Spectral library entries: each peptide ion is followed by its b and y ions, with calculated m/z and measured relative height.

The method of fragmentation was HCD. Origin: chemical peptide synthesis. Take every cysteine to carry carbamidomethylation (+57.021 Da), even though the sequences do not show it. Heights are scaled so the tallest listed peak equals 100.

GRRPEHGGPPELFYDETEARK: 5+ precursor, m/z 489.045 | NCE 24
[
147.113 , 4 y1
187.629 , 1 y3 2+
245.133 , 1 y6 3+
245.133 , 1 b6 3+
283.148 , 13 b8 3+
302.674 , 2 y5 2+
303.214 , 1 y2
315.499 , 10 b9 3+
347.849 , 1 b10 3+
367.196 , 3 y6 2+
367.196 , 3 b6 2+
374.251 , 2 y3
386.852 , 6 y9 3+
390.864 , 16 b11 3+
395.707 , 1 b7 2+
424.218 , 100 b8 2+
424.547 , 3 y10 3+
428.558 , 3 b12 3+
472.744 , 10 b9 2+
477.581 , 1 b13 3+
499.912 , 1 y12 3+
503.294 , 3 y4
506.241 , 33 y8 2+
532.263 , 1 y13 3+
570.277 , 1 y15 3+
570.278 , 1 b15 3+
579.775 , 44 y9 2+
585.792 , 63 b11 2+
636.317 , 27 y10 2+
642.334 , 18 b12 2+
700.838 , 6 y11 2+
715.868 , 2 b13 2+
733.384 , 7 y6
733.385 , 7 b6
749.365 , 12 y12 2+
848.411 , 6 y7
1011.474 , 4 y8
]

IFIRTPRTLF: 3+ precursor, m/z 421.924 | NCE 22
[
166.086 , 3 y1
261.160 , 4 b2
265.676 , 1 b4 2+
279.170 , 1 y2
316.200 , 1 b5 2+
317.190 , 1 y5 2+
442.777 , 1 b7 2+
445.764 , 1 y7 2+
493.301 , 2 b8 2+
502.306 , 59 y8 2+
549.843 , 10 b9 2+
575.840 , 100 y9 2+
631.393 , 1 b5
633.372 , 1 y5
734.420 , 1 y6
]

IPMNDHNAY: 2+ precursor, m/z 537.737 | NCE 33
[
182.081 , 46 y1
211.144 , 11 b2
253.118 , 10 y2
342.185 , 6 b3
354.660 , 7 b6 2+
411.682 , 22 b7 2+
447.200 , 11 b8 2+
456.228 , 2 b4
481.195 , 100 y8 2+
504.220 , 17 y4
571.254 , 2 b5
619.247 , 5 y5
708.313 , 12 b6
733.290 , 23 y6
822.356 , 2 b7
864.331 , 36 y7
893.393 , 43 b8
961.383 , 48 y8
]

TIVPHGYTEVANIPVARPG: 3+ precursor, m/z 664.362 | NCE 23
[
173.092 , 2 y2
215.139 , 6 b2
298.679 , 34 y6 2+
303.174 , 1 b6 2+
314.207 , 2 b3
329.193 , 1 y3
355.221 , 2 y7 2+
400.230 , 4 y4
447.761 , 1 y9 2+
499.299 , 4 y5
499.751 , 2 b9 2+
548.319 , 1 b5
549.285 , 4 b10 2+
584.803 , 6 b11 2+
596.352 , 100 y6
605.341 , 1 b6
641.825 , 17 b12 2+
698.367 , 9 b13 2+
709.436 , 2 y7
746.893 , 1 b14 2+
768.404 , 1 b7
823.478 , 4 y8
839.439 , 1 y16 2+
869.452 , 1 b8
888.973 , 1 y17 2+
894.516 , 2 y9
909.997 , 1 b17 2+
998.494 , 3 b9
1097.563 , 3 b10
1168.600 , 4 b11
1282.643 , 9 b12
1395.727 , 4 b13
]